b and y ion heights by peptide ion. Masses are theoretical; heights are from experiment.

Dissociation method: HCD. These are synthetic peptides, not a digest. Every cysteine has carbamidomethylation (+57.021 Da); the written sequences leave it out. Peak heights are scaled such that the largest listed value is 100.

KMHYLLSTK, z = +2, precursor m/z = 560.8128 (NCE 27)
147.113 28 y1
248.160 18 y2
260.143 24 b2
335.193 25 y3
393.720 2 b6^2
397.202 21 b3
431.245 100 y7^2
437.236 3 b7^2
448.277 15 y4
487.760 6 b8^2
496.765 45 y8^2
673.349 9 b5
724.424 47 y6
786.433 16 b6
861.483 73 y7
873.465 11 b7
974.513 13 b8
992.523 48 y8

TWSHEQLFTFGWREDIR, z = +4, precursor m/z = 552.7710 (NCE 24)
175.119 2 y1
288.134 18 b2
288.203 35 y2
360.186 2 y8^3
385.167 7 b6^2
393.868 1 y9^3
437.730 2 y6^2
441.709 6 b7^2
442.891 4 y10^3
466.241 7 y7^2
539.775 16 y8^2
565.767 3 b9^2
590.299 45 y9^2
640.983 100 y15^3
663.833 33 y10^2
703.010 24 y16^3
720.375 12 y11^2
769.326 8 b6
784.404 2 y12^2
848.926 6 y13^2
882.410 10 b7
960.971 1 y15^2

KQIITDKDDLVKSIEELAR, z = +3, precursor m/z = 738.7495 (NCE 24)
175.119 18 y1
370.245 12 b3
473.272 29 y8^2
483.329 12 b4
579.348 17 y10^2
585.822 16 b10^2
617.325 17 y5
635.356 25 b11^2
636.862 30 y11^2
699.404 47 b6
730.409 28 y6
742.920 20 b13^2
758.422 20 y13^2
799.462 14 b14^2
817.441 79 y7
866.460 52 y15^2
923.002 75 y16^2
945.536 25 y8
979.544 100 y17^2
1043.573 58 y18^2
1044.605 36 y9

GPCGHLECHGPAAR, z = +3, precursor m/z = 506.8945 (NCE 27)
155.081 19 b2
175.119 6 y1
207.627 5 y4^2
236.137 2 y5^2
304.667 19 y6^2
315.112 19 b3
317.193 2 y3
372.134 2 b4
376.163 5 b7^2
384.682 32 y7^2
414.246 39 y4
449.203 9 y8^2
456.179 4 b8^2
471.267 78 y5
505.745 28 y9^2
509.193 12 b5
524.708 35 b9^2
553.219 31 b10^2
574.275 37 y10^2
602.786 88 y11^2
608.326 14 y6
622.277 11 b6
637.264 4 b12^2
672.782 5 b13^2
682.801 100 y12^2
751.319 17 b7
768.357 8 y7
897.400 8 y8
911.350 13 b8
1010.484 7 y9
1048.409 2 b9
1105.430 1 b10